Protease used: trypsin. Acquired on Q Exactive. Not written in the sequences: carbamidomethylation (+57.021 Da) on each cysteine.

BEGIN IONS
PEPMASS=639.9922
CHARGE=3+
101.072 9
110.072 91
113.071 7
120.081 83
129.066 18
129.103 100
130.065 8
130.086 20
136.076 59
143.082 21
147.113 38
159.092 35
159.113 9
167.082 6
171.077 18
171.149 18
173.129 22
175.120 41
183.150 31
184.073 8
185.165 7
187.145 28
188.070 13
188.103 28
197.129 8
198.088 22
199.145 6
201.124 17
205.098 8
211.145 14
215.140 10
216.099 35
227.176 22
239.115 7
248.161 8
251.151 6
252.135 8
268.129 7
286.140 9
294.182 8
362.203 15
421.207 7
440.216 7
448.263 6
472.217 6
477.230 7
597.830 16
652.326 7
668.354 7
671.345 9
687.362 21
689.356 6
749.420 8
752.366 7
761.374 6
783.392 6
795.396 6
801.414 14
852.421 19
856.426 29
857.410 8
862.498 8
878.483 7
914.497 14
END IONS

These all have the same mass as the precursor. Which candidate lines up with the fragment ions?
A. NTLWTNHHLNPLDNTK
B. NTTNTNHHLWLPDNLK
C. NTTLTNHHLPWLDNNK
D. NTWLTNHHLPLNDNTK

A, namely NTLWTNHHLNPLDNTK. The b and y ion matches total 10 for A, 3 for B, 4 for C and 8 for D.

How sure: 99%
Peak annotations: y1 = 147.113 | y2 = 248.161 | y3 = 362.203 | y4 = 477.230 | y4²⁺ = 239.115 | y6 = 687.362 | y7 = 801.414 | y8 = 914.497 | y13²⁺ = 795.396 | b2 = 216.099 | y1-H2O = 129.103 | y1-NH3 = 130.086 | y7-H2O = 783.392 | b2-H2O = 198.088 | a2 = 188.103 | NPLD internal = 440.216 | H immonium = 110.072 | W immonium = 159.092